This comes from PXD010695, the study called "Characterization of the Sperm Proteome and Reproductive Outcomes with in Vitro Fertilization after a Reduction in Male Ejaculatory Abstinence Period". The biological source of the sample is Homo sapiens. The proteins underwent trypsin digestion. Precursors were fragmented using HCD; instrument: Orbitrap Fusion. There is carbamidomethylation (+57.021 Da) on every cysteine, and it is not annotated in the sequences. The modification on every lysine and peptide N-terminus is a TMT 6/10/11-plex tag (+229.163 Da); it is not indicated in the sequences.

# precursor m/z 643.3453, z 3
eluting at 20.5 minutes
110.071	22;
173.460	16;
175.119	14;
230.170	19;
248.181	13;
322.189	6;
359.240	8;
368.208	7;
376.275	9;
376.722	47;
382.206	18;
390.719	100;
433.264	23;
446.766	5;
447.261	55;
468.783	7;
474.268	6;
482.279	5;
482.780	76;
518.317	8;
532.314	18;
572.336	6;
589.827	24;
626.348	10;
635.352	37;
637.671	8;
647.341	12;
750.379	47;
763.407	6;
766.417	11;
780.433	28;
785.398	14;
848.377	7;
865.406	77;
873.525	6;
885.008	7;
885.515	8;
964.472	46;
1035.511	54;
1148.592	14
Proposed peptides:
- RGEAHLAVN(+0.98)DFELAR [near certain]
Modified residues: deamidation on N9
Molecular formula: C81[13C]4H135N24[15N]O26
Theoretical neutral mass: 1927.0115 Da
Precursor mass error: +1.4 ppm
Matched intensity: 81%
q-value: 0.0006
Source protein: Peptidyl-prolyl cis-trans isomerase FKBP4 (FKBP4, Q02790)
Protein positions: 359-373
Protein's organism: Homo sapiens
Neutral mass: 1927.014 Da
Residues the ladder does not order: R1-E3, F11-E12, L13-A14
Ion assignments: imm. H at 110.071, y1 at 175.119, tag ion at 230.170, b4++ at 322.189, y3 at 359.240, b5-NH3++ at 382.206, b5++ at 390.719, b6++ at 447.261, b7-NH3++ at 474.268, b7++ at 482.780, b8++ at 532.314, b3 at 572.336, b9++ at 589.827, b4-NH3 at 626.348, y5 at 635.352, p-NH3+++ at 637.671, b10++ at 647.341, y6 at 750.379, b5-NH3 at 763.407, b5 at 780.433, b12++ at 785.398, y7-NH3 at 848.377, y7 at 865.406, y8 at 964.472, y9 at 1035.511, y10 at 1148.592